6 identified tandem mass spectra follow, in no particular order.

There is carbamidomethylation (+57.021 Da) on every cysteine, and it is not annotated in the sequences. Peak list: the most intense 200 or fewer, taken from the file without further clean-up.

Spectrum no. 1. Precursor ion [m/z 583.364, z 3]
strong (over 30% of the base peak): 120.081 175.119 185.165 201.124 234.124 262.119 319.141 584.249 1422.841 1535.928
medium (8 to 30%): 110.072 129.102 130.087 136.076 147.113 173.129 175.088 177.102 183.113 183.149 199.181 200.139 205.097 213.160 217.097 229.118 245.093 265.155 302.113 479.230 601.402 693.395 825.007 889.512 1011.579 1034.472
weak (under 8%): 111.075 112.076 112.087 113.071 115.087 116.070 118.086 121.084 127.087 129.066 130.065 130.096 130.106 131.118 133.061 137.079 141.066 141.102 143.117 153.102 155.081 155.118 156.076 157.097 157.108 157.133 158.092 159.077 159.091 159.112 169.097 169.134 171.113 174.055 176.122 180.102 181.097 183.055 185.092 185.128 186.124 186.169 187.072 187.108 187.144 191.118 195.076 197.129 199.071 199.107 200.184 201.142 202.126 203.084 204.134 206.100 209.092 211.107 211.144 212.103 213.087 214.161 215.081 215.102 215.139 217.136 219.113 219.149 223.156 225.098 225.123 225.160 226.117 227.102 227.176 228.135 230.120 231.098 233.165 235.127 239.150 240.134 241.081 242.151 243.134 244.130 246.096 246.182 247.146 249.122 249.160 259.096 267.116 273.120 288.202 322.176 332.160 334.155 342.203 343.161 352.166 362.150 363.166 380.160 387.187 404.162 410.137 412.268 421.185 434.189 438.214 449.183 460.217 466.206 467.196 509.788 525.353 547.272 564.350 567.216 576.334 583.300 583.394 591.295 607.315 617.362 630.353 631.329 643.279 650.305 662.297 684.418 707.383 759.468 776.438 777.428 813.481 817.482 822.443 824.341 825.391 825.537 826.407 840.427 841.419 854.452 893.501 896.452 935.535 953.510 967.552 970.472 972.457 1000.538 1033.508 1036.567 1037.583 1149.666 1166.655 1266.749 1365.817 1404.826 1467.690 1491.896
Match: VLLGVVRPTPDTLLVR
Probability correct: 99%
Assigned peaks: 112.09 is imm. R-NH3, 157.11 is y1-H2O, 158.09 is y1-NH3, 175.12 is y1, 176.12 is y1 isotope, 185.17 is a2, 186.17 is a2 isotope, 213.16 is b2, 214.16 is b2 isotope, 412.27 is internal GVVR, 601.40 is y5, 759.47 is y14-H2O^2, 813.48 is y7, 825.01 is y15^2, 1011.58 is y9, 1149.67 is y10-H2O, 1266.75 is y11, 1365.82 is y12, 1404.83 is y13-H2O, 1422.84 is y13, 1535.93 is y14

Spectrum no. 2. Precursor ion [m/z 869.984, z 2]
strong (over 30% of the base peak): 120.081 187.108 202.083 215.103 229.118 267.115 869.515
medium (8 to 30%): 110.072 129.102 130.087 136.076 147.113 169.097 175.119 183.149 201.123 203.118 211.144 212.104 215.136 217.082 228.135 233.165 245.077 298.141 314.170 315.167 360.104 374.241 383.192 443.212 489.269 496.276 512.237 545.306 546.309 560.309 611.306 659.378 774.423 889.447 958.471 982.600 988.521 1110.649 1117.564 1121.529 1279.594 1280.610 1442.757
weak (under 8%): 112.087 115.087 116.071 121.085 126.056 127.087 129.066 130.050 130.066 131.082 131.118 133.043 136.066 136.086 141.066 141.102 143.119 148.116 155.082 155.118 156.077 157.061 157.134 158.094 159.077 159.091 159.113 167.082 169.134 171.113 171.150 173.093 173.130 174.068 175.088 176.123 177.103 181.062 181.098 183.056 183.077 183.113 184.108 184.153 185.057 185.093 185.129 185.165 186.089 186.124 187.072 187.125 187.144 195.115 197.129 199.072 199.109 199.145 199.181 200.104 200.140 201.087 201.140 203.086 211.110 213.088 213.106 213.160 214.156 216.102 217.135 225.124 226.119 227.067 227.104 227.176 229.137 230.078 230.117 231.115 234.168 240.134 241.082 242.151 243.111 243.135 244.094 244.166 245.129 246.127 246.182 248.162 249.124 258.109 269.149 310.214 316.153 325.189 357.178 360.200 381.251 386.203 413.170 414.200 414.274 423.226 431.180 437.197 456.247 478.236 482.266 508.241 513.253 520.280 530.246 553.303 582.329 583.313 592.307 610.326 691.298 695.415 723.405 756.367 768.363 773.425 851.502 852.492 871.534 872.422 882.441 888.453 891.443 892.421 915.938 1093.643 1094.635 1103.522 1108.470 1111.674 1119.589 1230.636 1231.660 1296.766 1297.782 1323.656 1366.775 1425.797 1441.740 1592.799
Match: DVVESVQIPIVAN(deam)GGIK
Probability correct: 99%
Assigned peaks: 129.10 is y1-H2O, 130.09 is y1-NH3, 147.11 is y1, 148.12 is y1 isotope, 187.11 is a2, 215.10 is b2, 228.14 is internal GGI, 229.14 is internal GGI isotope, 230.08 is internal N(deam)GG, 244.09 is internal AN(deam)G, 298.14 is internal VES-H2O, 310.21 is internal PIV, 314.17 is b3, 315.17 is internal SVQ, 316.15 is internal VES, 374.24 is y4, 381.25 is internal PIVA, 443.21 is b4, 489.27 is y5, 496.28 is internal PIVAN(deam), 512.24 is b5-H2O, 530.25 is b5, 553.30 is internal PIVAN(deam)G, 560.31 is y6, 611.31 is b6-H2O, 659.38 is y7, 852.49 is y9-NH3, 982.60 is y10, 1093.64 is y11-NH3, 1110.65 is y11, 1296.77 is y13, 1425.80 is y14

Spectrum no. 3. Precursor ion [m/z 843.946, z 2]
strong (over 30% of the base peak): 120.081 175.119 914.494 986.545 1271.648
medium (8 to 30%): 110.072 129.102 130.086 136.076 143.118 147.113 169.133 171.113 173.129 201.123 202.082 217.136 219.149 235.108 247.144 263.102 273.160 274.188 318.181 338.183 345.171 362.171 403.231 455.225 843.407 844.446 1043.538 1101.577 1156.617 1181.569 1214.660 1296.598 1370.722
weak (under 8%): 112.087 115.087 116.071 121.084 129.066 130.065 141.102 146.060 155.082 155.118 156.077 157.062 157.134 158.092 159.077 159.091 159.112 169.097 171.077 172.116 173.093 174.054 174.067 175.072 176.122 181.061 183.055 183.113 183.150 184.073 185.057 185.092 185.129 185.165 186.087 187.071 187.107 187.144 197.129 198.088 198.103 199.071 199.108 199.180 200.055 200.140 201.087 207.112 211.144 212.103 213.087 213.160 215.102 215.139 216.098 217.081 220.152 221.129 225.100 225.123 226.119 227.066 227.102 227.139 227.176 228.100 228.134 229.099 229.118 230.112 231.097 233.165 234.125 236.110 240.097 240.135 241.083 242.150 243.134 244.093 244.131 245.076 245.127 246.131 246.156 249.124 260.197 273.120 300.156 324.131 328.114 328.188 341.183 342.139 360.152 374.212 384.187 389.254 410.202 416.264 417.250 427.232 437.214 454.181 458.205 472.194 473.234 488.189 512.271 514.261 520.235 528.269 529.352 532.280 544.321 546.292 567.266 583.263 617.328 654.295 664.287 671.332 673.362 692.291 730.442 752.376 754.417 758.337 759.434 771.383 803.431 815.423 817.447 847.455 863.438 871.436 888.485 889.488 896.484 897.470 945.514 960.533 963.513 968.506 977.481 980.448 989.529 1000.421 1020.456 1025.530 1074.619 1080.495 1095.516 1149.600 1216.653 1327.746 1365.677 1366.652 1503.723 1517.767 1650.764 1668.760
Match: SGGASLLDPSCILGLAR
Probability correct: 99%
Assigned peaks: 112.09 is imm. R-NH3, 158.09 is y1-NH3, 175.12 is y1, 176.12 is y1 isotope, 184.07 is b3-H2O, 186.09 is internal GGA, 198.09 is internal GAS-H2O, 202.08 is b3, 216.10 is internal GAS, 242.15 is internal GLA, 245.13 is a4, 246.13 is a4 isotope, 246.16 is y2, 273.12 is b4, 342.14 is b5-H2O, 360.15 is b5, 416.26 is y4, 455.23 is b6-H2O, 458.21 is internal PSCI, 473.23 is b6, 529.35 is y5, 889.49 is y8, 986.55 is y9, 1101.58 is y10, 1214.66 is y11, 1271.65 is b13, 1327.75 is y12

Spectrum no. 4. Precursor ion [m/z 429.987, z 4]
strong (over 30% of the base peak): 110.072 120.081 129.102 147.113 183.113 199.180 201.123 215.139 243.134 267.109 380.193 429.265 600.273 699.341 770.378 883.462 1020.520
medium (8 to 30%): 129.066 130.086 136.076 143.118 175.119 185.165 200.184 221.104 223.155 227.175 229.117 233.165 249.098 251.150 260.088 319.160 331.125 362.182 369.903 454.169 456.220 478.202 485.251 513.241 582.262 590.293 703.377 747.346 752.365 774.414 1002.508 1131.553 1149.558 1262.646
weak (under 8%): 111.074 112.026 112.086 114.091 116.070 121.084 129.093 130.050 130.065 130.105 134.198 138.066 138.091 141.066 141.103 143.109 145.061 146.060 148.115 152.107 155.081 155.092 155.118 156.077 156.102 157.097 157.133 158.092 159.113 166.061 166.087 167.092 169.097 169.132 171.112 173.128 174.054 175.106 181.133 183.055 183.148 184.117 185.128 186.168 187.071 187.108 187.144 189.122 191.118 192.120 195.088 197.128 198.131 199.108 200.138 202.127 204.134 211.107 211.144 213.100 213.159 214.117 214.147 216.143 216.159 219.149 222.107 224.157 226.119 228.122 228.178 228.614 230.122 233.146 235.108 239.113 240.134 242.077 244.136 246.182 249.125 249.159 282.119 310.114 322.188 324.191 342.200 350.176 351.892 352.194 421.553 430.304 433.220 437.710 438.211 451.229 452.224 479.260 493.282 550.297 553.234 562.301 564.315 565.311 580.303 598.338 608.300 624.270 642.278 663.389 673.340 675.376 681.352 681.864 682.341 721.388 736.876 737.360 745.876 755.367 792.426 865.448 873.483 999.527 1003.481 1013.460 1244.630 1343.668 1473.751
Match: LLEVIEHLAVSGHGDK
Probability correct: 99%
Assigned peaks: 110.07 is imm. H, 111.07 is imm. H isotope, 129.10 is y1-H2O, 130.09 is y1-NH3, 143.12 is internal AV-CO, 145.06 is internal SG, 147.11 is y1, 148.12 is y1 isotope, 157.13 is internal LA-CO, 159.11 is internal VS-CO, 167.09 is internal GH-CO, 169.10 is internal VS-H2O, 171.11 is internal AV, 185.13 is internal LA, 185.17 is internal VI-CO, 186.17 is internal VI-CO isotope, 187.11 is internal VS, 195.09 is internal GH, 199.18 is a2, 200.18 is a2 isotope, 201.12 is internal EV-CO, 202.13 is internal EV-CO isotope, 211.11 is internal EV-H2O, 213.16 is internal VI, 215.14 is internal LE-CO, 216.14 is internal LE-CO isotope, 223.16 is internal HL-CO, 224.16 is internal HL-CO isotope, 227.18 is b2, 228.18 is b2 isotope, 228.61 is y4^2, 229.12 is internal EV, 230.12 is internal EV isotope, 239.11 is internal EH-CO, 243.13 is internal LE, 244.14 is internal LE isotope, 249.10 is internal EH-H2O, 251.15 is internal HL, 267.11 is internal EH, 282.12 is internal SGH, 310.11 is internal HGD, 319.16 is y3, 322.19 is internal HLA, 324.19 is internal LEV-H2O, 342.20 is internal LEV, 350.18 is y7^2, 362.18 is internal IEH-H2O, 380.19 is internal IEH, 421.55 is y12^3, 438.21 is y4-H2O, 451.23 is internal EHLA, 456.22 is y4, 479.26 is internal VIEH, 513.24 is y5, 582.26 is y6-H2O, 600.27 is y6, 699.34 is y7, 736.88 is y14-H2O^2, 745.88 is y14^2, 752.37 is y8-H2O, 770.38 is y8, 865.45 is y9-H2O, 883.46 is y9, 1002.51 is y10-H2O, 1020.52 is y10, 1131.55 is y11-H2O, 1149.56 is y11, 1244.63 is y12-H2O, 1262.65 is y12

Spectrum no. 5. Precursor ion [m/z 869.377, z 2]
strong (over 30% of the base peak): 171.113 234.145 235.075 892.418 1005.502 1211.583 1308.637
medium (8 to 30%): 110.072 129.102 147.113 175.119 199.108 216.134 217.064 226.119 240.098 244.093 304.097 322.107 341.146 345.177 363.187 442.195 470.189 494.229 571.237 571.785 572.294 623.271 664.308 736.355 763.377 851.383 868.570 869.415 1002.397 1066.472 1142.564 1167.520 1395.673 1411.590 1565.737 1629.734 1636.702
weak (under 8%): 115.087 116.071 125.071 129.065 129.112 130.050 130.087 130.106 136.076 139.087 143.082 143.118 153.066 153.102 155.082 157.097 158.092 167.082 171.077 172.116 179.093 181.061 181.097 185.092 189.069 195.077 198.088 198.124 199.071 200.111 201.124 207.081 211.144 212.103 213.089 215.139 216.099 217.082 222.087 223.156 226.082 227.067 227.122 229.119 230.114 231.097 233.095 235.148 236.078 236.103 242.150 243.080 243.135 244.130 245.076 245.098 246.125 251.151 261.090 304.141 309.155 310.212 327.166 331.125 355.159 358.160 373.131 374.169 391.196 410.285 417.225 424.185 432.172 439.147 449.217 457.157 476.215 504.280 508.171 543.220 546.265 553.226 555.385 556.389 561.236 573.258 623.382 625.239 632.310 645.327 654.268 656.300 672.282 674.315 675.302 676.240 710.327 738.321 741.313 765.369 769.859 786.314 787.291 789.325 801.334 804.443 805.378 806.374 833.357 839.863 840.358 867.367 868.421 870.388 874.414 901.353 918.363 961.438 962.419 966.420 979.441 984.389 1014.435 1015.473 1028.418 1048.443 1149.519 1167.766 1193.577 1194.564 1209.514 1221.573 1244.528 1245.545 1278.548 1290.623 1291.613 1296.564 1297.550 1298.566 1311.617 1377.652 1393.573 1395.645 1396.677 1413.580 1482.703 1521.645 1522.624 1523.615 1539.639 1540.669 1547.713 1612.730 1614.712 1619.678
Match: TPQDETSQDIEMESK
Probability correct: 99%
Assigned peaks: 129.10 is y1-H2O, 130.09 is y1-NH3, 147.11 is y1, 171.11 is a2, 172.12 is a2 isotope, 181.10 is b2-H2O, 199.11 is b2, 200.11 is b2 isotope, 216.13 is y2-H2O, 234.15 is y2, 235.15 is y2 isotope, 309.16 is b3-H2O, 327.17 is b3, 331.13 is internal SQD, 341.15 is internal PQD, 345.18 is y3-H2O, 358.16 is internal DIE, 363.19 is y3, 424.19 is b4-H2O, 432.17 is internal TSQD, 442.20 is b4, 470.19 is internal PQDE, 476.22 is y4-H2O, 494.23 is y4, 553.23 is b5-H2O, 571.24 is b5, 623.27 is y5, 654.27 is b6-H2O, 672.28 is b6, 736.36 is y6, 851.38 is y7, 961.44 is y8-H2O, 962.42 is y8-NH3, 979.44 is y8, 984.39 is b9-H2O, 1002.40 is b9, 1066.47 is y9, 1149.52 is y10-H2O, 1167.52 is y10, 1244.53 is b11, 1278.55 is y11-H2O, 1296.56 is y11, 1393.57 is y12-H2O, 1411.59 is y12, 1521.65 is y13-H2O, 1522.62 is y13-NH3, 1523.62 is y13-NH3 isotope, 1539.64 is y13, 1619.68 is y14-NH3, 1636.70 is y14

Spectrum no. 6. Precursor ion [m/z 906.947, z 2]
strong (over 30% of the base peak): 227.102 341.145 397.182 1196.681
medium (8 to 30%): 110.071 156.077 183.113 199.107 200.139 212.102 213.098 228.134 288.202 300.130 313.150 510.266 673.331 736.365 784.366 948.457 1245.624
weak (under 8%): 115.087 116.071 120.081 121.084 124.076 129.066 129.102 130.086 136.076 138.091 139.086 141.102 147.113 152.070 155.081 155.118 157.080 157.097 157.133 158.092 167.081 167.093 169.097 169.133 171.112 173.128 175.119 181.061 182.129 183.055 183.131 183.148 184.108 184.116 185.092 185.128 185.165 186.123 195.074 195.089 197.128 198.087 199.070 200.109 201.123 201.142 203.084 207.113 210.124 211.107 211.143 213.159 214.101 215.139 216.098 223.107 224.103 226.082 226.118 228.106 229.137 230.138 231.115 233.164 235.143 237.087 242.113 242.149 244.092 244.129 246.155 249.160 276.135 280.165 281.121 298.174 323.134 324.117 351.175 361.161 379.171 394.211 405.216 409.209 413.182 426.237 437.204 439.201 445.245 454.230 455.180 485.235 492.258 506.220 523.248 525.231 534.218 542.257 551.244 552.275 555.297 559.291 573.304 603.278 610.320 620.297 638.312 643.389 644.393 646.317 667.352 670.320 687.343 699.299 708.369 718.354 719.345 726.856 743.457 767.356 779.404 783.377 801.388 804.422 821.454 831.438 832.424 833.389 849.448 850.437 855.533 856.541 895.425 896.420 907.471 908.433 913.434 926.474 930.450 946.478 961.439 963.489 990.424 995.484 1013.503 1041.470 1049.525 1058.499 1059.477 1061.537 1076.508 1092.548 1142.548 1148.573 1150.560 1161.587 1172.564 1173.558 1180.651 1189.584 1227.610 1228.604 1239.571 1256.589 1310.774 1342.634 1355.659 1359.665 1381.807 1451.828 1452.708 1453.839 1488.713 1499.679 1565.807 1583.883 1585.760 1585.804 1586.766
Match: INPENPSLFQYLPSGH
Probability correct: 99%
Assigned peaks: 110.07 is imm. H, 120.08 is imm. F, 121.08 is imm. F isotope, 136.08 is imm. Y, 156.08 is y1, 157.08 is y1 isotope, 157.10 is internal PS-CO, 167.08 is internal PS-H2O, 173.13 is internal SL-CO, 183.11 is internal SL-H2O, 183.15 is internal LP-CO, 184.11 is internal NP-CO, 185.09 is internal PS, 195.09 is y2-H2O, 199.11 is internal PE-CO, 200.11 is internal PE-CO isotope, 200.14 is a2, 201.12 is internal SL, 201.14 is a2 isotope, 210.12 is b2-H2O, 211.11 is b2-NH3, 211.14 is internal LP, 212.10 is internal NP, 213.10 is y2, 214.10 is y2 isotope, 216.10 is internal EN-CO, 224.10 is internal PSG-H2O, 226.08 is internal EN-H2O, 227.10 is internal PE, 228.11 is internal PE isotope, 228.13 is b2, 229.14 is b2 isotope, 230.14 is b2 2nd isotope, 242.11 is internal PSG, 244.09 is internal EN, 276.14 is internal FQ, 280.17 is internal PSL-H2O, 298.17 is internal PSL, 300.13 is y3, 323.13 is internal NPE-H2O, 341.15 is internal NPE, 379.17 is y4-H2O, 397.18 is y4, 405.22 is internal QYL, 426.24 is a4, 437.20 is b4-NH3, 445.25 is internal PSLF, 454.23 is b4, 492.26 is y5-H2O, 510.27 is y5, 525.23 is internal PENPS, 551.24 is b5-NH3, 573.30 is internal PSLFQ, 638.31 is internal PENPSL, 673.33 is y6, 736.37 is internal PSLFQY, 783.38 is y7-H2O, 784.37 is y7-NH3, 801.39 is y7, 930.45 is y8-H2O, 948.46 is y8, 995.48 is b9-NH3, 1061.54 is y9, 1148.57 is y10, 1227.61 is y11-H2O, 1228.60 is y11-NH3, 1245.62 is y11, 1342.63 is y12-NH3, 1359.67 is y12, 1488.71 is y13, 1585.76 is y14, 1586.77 is y14 isotope

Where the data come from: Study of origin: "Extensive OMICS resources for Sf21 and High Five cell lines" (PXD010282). The study covers Spodoptera frugiperda and Trichoplusia ni. Digest: trypsin. Processing: isotope clusters collapsed and converted to charge 1; other peaks left as measured.